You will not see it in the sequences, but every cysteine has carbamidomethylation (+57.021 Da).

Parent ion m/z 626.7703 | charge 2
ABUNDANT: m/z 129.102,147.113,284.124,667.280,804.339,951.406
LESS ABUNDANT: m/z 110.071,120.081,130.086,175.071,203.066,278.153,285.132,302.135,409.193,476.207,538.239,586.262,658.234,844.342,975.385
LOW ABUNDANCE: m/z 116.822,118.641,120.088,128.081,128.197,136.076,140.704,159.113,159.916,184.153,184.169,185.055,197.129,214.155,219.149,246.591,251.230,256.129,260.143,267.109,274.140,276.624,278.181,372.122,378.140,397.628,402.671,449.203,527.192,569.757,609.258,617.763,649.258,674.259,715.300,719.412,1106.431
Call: DSVFHEEMMK - very strong
Modifications: none | Chemical formula: C53H81N13O18S2 | Intensity explained: 88% | Backbone bonds with an ion: 8 of 9 | Protein: Tubby-related protein 3 (TULP3, O75386) | Residues the ladder does not order: D1-S2
Labelled peaks:
immonium H: 110.071
immonium F: 120.081
y1-18: 129.102
y1-17: 130.086
y1: 147.113
a2: 175.071
b2-18: 185.055
b2: 203.066
y2-18: 260.143
int HE: 267.109
a3: 274.140
y2: 278.153
b3-18: 284.124
int FH: 285.132
b3: 302.135
y6^2: 402.671
y3: 409.193
b4: 449.203
y7^2: 476.207
int HEEM: 527.192
y4: 538.239
b5: 586.262
precursor-18^2: 617.763
y5: 667.280
b6: 715.300
y6: 804.339
b7: 844.342
y7: 951.406
b8: 975.385
b9: 1106.431

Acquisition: Species: Homo sapiens. Dissociation method: HCD.